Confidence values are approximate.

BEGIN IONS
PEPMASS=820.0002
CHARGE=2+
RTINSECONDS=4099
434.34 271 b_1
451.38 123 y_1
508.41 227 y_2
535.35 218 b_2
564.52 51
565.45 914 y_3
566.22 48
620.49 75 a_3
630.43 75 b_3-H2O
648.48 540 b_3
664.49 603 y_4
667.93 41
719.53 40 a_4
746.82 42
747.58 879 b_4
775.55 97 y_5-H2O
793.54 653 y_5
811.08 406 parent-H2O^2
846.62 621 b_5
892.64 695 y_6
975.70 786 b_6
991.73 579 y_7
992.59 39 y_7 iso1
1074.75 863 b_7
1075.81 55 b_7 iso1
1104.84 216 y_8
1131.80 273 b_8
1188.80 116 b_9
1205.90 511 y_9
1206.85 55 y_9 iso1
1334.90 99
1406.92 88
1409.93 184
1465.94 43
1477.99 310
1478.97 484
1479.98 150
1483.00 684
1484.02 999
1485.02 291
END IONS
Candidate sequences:
- (tmtpro)-ETIVVEVGGK(tmtpro) - 65%
- (tmtpro)-ETLVVEVGGK(tmtpro) - 35%
I/L variants: identical fragment masses.

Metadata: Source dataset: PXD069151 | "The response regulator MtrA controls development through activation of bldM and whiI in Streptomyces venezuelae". Material from Streptomyces venezuelae was analysed. Conditions of this sample: strain: NRRL B-65442; material: mycelium from agar colonies; time: 5 days; mixed channels: wild type and mtrA deletion, each on MYM agar and R2YE agar; genome: NZ_CP018074.1. Protease: trypsin. MS/MS on Orbitrap Eclipse, fragmentation by CID. Fragments were measured at unit resolution, so match them within 0.5 m/z.